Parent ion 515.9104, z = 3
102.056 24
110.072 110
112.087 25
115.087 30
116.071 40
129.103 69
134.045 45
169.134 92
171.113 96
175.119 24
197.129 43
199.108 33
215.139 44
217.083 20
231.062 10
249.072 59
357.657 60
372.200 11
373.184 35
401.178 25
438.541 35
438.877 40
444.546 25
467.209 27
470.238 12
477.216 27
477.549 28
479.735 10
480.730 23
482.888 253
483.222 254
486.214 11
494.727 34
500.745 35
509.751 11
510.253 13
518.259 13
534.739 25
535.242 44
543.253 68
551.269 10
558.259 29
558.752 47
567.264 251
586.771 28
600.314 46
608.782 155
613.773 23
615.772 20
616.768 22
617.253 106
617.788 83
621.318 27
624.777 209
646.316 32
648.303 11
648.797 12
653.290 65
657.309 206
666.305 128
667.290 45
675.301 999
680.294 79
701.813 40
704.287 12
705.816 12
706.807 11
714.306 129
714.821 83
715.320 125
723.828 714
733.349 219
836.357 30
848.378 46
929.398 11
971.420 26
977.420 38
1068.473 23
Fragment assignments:
| m/z | ion |
|---|---|
| 102.056 | Imm-E |
| 112.087 | Imm-R-NH3 |
| 134.045 | y1 |
| 169.134 | a2 |
| 171.113 | int(PT-CO) |
| 197.129 | b2 |
| 199.108 | int(PT) |
| 217.083 | int(TD) |
| 231.062 | y2-H2O |
| 249.072 | y2 |
| 372.200 | int(SQR) |
| 373.184 | int(TDR) |
| 401.178 | int(DRE) |
| 470.238 | int(PTDR) |
| 482.888 | y12³⁺ |
| 483.222 | y12³⁺+i |
| 518.259 | y4 |
| 558.259 | y9-H2O²⁺ |
| 558.752 | y9-NH3²⁺ |
| 567.264 | y9²⁺ |
| 615.772 | y10-H2O²⁺ |
| 624.777 | y10²⁺ |
| 646.316 | y5 |
| 675.301 | y11²⁺ |
| 714.306 | int(PTDRED) |
| 714.821 | y12-H2O²⁺ |
| 715.320 | y12-NH3²⁺ |
| 723.828 | y12²⁺ |
| 733.349 | y6 |
| 848.378 | y7 |
| 977.420 | y8 |
Peptide: VPTDREDSQRIDD - 99%
PTMs: none; Chemical formula: C61H100N20O27; Calculated mass: 1544.7067 Da; Mass error: +1.7 ppm; Matched intensity: 66%; Bond coverage: 11 of 12; Protein: Semaphorin-4D (SEMA4D, Q92854); Protein positions: 826-838; Protein's organism: Homo sapiens; Observed mass: 1544.709 Da

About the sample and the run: This sample is of Homo sapiens origin. Fragmentation by HCD.